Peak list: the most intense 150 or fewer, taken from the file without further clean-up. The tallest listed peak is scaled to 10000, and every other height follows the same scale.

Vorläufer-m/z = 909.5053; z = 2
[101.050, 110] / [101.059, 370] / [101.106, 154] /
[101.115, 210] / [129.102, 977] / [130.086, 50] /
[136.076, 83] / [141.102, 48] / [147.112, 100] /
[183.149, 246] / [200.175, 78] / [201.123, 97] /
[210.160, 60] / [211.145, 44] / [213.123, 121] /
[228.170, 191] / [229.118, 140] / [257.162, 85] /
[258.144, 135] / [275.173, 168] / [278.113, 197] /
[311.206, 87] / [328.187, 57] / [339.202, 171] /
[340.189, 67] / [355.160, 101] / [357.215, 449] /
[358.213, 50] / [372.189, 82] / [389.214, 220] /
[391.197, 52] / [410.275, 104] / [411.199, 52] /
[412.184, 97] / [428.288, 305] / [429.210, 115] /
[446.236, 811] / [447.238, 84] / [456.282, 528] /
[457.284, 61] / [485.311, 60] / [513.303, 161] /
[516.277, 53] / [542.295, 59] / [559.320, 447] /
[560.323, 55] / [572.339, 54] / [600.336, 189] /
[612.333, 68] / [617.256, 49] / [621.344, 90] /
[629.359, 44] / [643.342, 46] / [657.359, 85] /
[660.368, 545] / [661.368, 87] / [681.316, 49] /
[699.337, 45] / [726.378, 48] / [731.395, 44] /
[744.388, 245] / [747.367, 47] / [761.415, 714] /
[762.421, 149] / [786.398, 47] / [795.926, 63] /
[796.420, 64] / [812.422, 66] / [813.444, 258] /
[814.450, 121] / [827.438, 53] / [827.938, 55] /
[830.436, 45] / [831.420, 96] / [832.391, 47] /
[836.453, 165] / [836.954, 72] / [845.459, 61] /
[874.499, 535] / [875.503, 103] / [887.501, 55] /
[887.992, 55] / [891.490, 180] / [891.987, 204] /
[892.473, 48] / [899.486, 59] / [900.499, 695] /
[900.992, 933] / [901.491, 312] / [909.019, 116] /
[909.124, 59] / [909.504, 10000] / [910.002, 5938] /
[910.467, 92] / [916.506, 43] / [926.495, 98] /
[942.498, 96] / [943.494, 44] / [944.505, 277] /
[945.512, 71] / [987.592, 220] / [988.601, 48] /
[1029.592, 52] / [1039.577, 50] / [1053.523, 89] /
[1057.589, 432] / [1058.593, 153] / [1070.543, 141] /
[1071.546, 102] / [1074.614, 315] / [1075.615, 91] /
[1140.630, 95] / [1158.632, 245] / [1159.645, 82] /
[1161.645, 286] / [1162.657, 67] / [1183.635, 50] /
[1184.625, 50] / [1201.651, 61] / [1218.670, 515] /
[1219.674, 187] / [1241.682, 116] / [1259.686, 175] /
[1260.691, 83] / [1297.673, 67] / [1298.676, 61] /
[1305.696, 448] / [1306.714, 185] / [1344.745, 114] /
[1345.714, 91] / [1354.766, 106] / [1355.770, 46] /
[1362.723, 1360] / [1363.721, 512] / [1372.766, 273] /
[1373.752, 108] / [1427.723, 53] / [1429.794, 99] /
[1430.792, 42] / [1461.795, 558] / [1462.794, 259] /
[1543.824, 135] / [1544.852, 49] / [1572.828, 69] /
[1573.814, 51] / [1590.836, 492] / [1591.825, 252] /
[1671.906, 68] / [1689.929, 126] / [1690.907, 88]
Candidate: KVEVGSGSSLLTTLGNQK 0.99
Modified residues: none
Chemical formula: C77H136N22O28
Explained intensity: 87%
Bonds covered: 17 of 17
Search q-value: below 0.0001
Source protein: Na(+)-translocating NADH-quinone reductase subunit F (nqrF, F0RB60)
Residues: 51-68
Precursor neutral mass: 1816.996 Da
Order taken from the database: none
Peak annotations:
ion	m/z
a1	101.106
y1-H2O	129.102
y1-NH3	130.086
y1	147.112
a2	200.175
internal SL	201.123
b2-H2O	210.160
b2-NH3	211.145
b2	228.170
internal VE	229.118
y2-H2O	257.162
y2-NH3	258.144
y2	275.173
internal VEV	328.187
b3-H2O	339.202
b3-NH3	340.189
b3	357.215
y3-NH3	372.189
y3	389.214
a4	428.288
y4-NH3	429.210
y4	446.236
y4 M+1	447.238
b4	456.282
b4 M+1	457.284
a5	485.311
b5	513.303
y5-NH3	542.295
y5	559.320
y5 M+1	560.323
a6	572.339
b6	600.336
b13-H2O²⁺	621.344
a7	629.359
y6-NH3	643.342
b7	657.359
y6	660.368
y6 M+1	661.368
b8-H2O	726.378
y15²⁺	731.395
b8	744.388
y7	761.415
y7 M+1	762.421
y16²⁺	795.926
y16²⁺ M+1	796.420
b17-H2O²⁺	827.438
b17-H2O²⁺ M+1	827.938
b9	831.420
b17²⁺	836.453
b17²⁺ M+1	836.954
y17²⁺	845.459
y8	874.499
y8 M+1	875.503
parent-H2O²⁺	900.499
parent-NH3²⁺	900.992
parent-NH3²⁺ M+1	901.491
parent²⁺	909.504
parent²⁺ M+1	910.002
a10	916.506
b10-H2O	926.495
b10	944.505
b10 M+1	945.512
y9	987.592
y9 M+1	988.601
a11	1029.592
b11-H2O	1039.577
b11	1057.589
b11 M+1	1058.593
y10	1074.614
y10 M+1	1075.615
b12-H2O	1140.630
b12	1158.632
b12 M+1	1159.645
y11	1161.645
y11 M+1	1162.657
y12-NH3	1201.651
y12	1218.670
y12 M+1	1219.674
b13-H2O	1241.682
b13	1259.686
b13 M+1	1260.691
y13	1305.696
y14-NH3	1345.714
b14-H2O	1354.766
b14-H2O M+1	1355.770
y14	1362.723
y14 M+1	1363.721
b14	1372.766
b15	1429.794
b15 M+1	1430.792
y15	1461.795
y15 M+1	1462.794
b16	1543.824
y16-H2O	1572.828
y16	1590.836
b17	1671.906

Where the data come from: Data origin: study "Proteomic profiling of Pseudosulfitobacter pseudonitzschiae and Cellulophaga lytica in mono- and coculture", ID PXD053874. Organisms in this study: Cellulophaga lytica and Pseudosulfitobacter pseudonitzschiae. Conditions of this sample: material: cells from agar colonies; medium: RMAR agar (1.2% agar). Proteolysis: trypsin. Instrument and fragmentation method: Orbitrap Exploris 480, HCD.